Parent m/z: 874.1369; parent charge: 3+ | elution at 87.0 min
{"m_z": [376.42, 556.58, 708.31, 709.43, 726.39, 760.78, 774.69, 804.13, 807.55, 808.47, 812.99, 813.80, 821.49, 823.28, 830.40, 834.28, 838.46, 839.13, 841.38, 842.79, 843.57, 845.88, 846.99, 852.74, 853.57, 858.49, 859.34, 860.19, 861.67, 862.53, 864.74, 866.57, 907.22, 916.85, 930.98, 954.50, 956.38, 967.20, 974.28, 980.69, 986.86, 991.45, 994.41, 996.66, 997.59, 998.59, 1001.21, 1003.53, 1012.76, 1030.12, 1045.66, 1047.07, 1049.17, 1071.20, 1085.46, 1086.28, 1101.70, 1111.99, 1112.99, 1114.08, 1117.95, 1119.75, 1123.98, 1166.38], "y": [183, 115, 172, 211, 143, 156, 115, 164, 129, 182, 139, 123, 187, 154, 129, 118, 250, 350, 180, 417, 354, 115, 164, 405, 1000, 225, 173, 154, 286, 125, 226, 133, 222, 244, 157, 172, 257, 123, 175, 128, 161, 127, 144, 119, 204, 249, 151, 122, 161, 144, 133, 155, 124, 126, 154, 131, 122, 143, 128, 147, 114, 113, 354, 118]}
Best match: [TMT6plex]-GAVVGIDLGTTNSC[Nethylmaleimide]VAVM[Oxidation]EGK[TMT6plex]
Match confidence: 0.55
Observed mass: 2619.389 Da
What each peak is: 907.22 -> b(16)^2, 709.43 -> y(4), 376.42 -> y(1), 808.47 -> y(5), 841.38 -> b(7), 954.50 -> b(8), 1030.12 -> b(18)^2, 726.39 -> b(6)

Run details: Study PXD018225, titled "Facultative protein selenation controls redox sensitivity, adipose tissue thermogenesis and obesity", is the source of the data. The sample was prepared from Mus musculus. Proteins were proteolysed with trypsin. The measurements used LTQ Orbitrap Velos as the mass spectrometer and CID for fragmentation. Fragment masses are of low resolution, good to about 0.5 m/z.